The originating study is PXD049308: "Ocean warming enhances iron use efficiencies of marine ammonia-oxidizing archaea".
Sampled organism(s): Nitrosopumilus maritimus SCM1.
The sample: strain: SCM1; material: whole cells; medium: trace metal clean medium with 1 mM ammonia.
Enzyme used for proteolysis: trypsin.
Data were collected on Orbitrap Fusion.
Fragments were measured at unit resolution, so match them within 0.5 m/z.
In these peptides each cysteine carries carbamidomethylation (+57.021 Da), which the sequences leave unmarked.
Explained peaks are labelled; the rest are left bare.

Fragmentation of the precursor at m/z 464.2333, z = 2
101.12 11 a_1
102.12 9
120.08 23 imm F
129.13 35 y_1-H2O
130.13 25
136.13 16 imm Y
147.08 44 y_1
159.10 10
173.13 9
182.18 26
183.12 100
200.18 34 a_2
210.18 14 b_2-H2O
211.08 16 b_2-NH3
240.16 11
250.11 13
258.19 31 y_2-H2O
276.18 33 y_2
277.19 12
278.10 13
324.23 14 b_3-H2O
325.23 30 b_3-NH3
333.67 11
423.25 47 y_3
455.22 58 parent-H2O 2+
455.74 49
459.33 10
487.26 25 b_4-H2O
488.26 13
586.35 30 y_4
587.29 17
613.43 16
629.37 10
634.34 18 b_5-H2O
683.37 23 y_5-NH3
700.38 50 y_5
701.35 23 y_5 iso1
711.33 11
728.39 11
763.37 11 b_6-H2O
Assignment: QVNYFEK
Certainty: almost certain, 99%
PTMs: none; Molecular formula: C43H62N10O13; Mass error: +2.4 ppm; Cleavages seen: 5 of 6; Source protein: NADH dehydrogenase (Quinone) (Nmar_0279, A9A347); Position in protein: 185-191; Taxon: Nitrosopumilus maritimus